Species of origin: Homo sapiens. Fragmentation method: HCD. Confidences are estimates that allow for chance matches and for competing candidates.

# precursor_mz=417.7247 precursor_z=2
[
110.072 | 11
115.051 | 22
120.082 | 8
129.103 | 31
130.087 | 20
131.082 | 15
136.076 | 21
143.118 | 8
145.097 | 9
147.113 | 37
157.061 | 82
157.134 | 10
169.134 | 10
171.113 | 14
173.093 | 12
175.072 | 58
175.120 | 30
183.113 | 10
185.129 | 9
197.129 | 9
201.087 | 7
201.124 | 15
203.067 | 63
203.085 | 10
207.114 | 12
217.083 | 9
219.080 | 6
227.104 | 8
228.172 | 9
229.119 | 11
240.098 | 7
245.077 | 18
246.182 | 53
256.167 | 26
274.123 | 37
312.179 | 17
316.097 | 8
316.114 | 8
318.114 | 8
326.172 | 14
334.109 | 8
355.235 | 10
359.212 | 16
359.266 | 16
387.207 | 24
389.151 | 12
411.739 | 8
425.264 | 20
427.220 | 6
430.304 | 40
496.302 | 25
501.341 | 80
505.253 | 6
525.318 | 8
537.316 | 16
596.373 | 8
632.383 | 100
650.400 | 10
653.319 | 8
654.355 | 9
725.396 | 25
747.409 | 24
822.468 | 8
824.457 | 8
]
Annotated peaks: y1 +K 147.11, y2 +V 246.18, y3 +I 359.27, y4 +A 430.30, y5 +A 501.34, y6 +M 632.38, y7 +D 747.41, b2 +SD 203.07, b3 +M 334.11, y1-18 129.10, y1-17 130.09, y2-18 228.17, b3-18 316.10, a2 175.07, int. AI-28 157.13, int. AI 185.13, int. MA 203.09, int. AAI 256.17, int. MAA 274.12, int. DMA 318.11, int. AAIV 355.24, int. MAAI 387.21, int. DMAA 389.15
Proposed peptide: SDMAAIVK
ID confidence: secure
Alternatives: -
Modified residues: none
Elemental formula: C35H63N9O12S
Monoisotopic mass: 833.4317 Da
Backbone bonds with an ion: 7 of 7
Source protein: Segment polarity protein dishevelled homolog DVL-3 (DVL3, Q92997)
Organism: Homo sapiens
Observed mass: 833.435 Da
Residues whose order the peaks leave open: none